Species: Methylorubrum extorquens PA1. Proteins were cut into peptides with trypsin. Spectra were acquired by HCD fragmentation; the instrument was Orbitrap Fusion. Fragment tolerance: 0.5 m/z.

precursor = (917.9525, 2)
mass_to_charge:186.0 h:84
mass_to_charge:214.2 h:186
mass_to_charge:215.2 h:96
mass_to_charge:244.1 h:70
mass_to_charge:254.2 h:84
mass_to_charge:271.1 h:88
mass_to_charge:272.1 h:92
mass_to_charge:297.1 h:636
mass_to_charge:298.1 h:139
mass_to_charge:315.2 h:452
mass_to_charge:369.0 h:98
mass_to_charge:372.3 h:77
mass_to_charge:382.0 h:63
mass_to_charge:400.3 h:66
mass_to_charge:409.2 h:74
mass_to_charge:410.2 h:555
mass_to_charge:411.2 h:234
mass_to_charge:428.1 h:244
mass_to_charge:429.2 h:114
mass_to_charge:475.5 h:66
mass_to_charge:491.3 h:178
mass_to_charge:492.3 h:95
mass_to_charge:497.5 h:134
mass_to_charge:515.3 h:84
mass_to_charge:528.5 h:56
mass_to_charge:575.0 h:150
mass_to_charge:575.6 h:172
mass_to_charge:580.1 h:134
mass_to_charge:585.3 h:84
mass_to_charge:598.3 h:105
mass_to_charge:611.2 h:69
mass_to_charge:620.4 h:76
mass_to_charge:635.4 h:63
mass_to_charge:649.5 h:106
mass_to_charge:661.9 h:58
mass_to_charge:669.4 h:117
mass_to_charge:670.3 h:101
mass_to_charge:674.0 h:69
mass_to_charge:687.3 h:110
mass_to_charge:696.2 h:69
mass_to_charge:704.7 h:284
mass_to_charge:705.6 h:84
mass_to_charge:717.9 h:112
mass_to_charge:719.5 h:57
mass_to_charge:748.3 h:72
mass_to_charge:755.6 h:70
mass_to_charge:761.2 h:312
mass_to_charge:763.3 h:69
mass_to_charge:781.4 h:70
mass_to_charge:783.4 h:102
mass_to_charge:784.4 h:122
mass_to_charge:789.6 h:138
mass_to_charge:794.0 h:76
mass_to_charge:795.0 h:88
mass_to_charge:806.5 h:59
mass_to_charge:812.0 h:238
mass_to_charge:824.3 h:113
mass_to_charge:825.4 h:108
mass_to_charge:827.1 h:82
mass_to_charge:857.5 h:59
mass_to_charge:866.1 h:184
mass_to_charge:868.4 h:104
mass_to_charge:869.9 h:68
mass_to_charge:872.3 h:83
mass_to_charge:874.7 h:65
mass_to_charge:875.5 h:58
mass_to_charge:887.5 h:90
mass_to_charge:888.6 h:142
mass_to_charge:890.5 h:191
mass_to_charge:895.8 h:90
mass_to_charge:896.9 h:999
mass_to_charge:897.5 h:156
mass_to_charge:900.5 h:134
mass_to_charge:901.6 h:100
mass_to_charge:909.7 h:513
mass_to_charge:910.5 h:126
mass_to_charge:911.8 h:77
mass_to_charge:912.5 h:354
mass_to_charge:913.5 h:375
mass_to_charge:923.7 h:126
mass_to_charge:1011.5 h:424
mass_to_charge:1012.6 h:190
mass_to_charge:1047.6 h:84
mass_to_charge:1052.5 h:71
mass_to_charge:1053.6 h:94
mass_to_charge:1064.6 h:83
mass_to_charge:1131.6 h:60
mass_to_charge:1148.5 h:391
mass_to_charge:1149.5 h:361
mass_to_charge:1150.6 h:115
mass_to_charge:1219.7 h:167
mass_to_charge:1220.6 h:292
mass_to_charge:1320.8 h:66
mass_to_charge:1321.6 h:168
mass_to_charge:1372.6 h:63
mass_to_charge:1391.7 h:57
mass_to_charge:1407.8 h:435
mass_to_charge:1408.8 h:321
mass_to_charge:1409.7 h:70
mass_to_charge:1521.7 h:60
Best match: [+43.0058]-GITISTAHVEYETTNR
Conf.: medium
Measured neutral mass: 1833.890 Da
Fragment ions: b3-18 297.1, b4-18 410.2, b3 315.2, y12 1407.8, y8 1011.5, y9 1148.5, y7 912.5, y12 M+1 1408.8, y13^2 761.2, y8 M+1 1012.6, b2 214.2, y4 491.3, y10 1219.7, y9^2 575.0, y8-18^2 or b5-18 497.5, b9 923.7, b7-18 669.4, b6-18 598.3, y6 783.4, b5 515.3, y3-18 372.3, y5 620.4, b10 1052.5, y11 1320.8, a4 400.3, y9-17 1131.6, b8-18 806.5